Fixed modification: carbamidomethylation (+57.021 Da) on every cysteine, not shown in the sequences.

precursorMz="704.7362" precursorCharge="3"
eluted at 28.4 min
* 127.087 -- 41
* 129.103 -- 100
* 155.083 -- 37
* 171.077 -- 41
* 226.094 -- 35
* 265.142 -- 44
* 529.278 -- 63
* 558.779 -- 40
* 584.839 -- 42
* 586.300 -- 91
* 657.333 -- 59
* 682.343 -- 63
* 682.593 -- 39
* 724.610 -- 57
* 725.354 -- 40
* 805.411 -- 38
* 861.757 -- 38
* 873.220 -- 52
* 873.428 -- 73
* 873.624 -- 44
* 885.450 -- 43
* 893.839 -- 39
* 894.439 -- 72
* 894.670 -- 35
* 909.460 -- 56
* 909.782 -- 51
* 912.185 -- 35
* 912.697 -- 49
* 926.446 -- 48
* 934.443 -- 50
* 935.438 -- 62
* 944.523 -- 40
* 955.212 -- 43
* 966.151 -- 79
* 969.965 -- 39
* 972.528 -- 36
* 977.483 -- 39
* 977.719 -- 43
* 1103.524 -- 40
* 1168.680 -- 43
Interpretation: APAAPKPDPVPVQQAPATTKK
Probability: 0.60
Next best: none
Observed mass: 2111.187 Da
Fragment assignments: 129.10 (y(1)-H2O), 584.84 (y(11)++), 944.52 (b(10)), 972.53 (y(9)), 1168.68 (y(11))

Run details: The study's record names Anolis carolinensis and Pogona vitticeps. Conditions of this sample: material: back skin. Digestion of the proteins employed trypsin. Fragmentation by HCD; spectra measured on Orbitrap Exploris 480.